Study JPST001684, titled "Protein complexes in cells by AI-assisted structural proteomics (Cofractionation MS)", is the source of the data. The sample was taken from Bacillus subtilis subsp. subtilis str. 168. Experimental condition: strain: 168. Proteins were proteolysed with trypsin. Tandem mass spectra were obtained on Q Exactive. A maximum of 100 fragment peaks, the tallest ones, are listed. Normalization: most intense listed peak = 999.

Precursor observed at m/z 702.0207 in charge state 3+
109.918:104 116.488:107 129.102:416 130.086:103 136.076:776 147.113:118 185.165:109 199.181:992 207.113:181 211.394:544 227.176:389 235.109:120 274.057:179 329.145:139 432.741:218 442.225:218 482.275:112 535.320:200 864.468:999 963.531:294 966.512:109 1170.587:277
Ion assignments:
mz,ion
147.113,y1
535.320,y4
966.512,y8
1170.587,y10
227.176,b2
129.102,y1-H2O
130.086,y1-NH3
199.181,a2
207.113,YA-CO internal
235.109,YA internal
136.076,imm Y
Leading candidate: ILYAMNDLGM[Oxidation]TSDKPYKK (prob. 0.85)
PTMs: oxidation on M10; Monoisotopic mass: 2103.0380 Da; Precursor error: +1.1 ppm; Explained intensity: 55%; Bonds covered: 5 of 17; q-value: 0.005; Source protein: DNA gyrase subunit A (gyrA, P05653); Residues: 49-66; Neutral mass: 2103.040 Da; Order not shown by the fragments: Y3-L8, G9-M10, T11-K14, P15-K17